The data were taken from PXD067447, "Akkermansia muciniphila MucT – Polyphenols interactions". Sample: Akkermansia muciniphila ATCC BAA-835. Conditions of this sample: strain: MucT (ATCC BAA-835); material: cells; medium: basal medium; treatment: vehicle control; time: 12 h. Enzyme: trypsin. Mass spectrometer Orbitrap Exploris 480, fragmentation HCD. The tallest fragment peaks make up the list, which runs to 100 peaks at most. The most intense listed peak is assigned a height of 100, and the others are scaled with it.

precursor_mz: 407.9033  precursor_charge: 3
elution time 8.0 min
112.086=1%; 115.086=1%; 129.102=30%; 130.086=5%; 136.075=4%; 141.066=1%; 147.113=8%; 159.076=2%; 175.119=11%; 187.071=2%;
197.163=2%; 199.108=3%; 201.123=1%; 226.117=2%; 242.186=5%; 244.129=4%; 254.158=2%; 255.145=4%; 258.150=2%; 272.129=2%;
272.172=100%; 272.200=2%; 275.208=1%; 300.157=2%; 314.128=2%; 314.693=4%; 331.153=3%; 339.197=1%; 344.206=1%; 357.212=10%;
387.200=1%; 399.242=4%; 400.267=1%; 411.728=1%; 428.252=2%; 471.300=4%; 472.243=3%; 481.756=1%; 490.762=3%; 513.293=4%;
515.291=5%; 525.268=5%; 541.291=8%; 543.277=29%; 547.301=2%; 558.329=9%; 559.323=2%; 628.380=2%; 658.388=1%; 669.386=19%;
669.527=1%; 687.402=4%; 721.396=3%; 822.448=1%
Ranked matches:
* KIGTTYSAKPR (99%)
Modified residues: none | Chemical formula: C54H92N16O16 | Calculated mass: 1220.6877 Da | Precursor mass error: +0.3 ppm | Intensity explained: 47% | Cleavages seen: 8 of 10 | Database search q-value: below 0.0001 | Source protein: Uncharacterized protein (Amuc_0326, B2UMW0) | Location: 286-296 | Measured neutral mass: 1220.688 Da | Stretches of unproven order: G3-T5
Annotated peaks: {"immonium R-NH3": 112.086, "immonium Y": 136.075, "GT-H2O internal": 141.066, "GT internal": 159.076, "y1": 175.119, "b2": 242.186, "y2-NH3": 255.145, "y2": 272.172, "y3": 400.267, "b8^2": 411.728, "y4": 471.300, "y9-H2O^2": 481.756, "y9^2": 490.762, "b10-H2O^2": 515.291, "y10^2": 547.301, "y5": 558.329, "y6": 721.396, "b8": 822.448}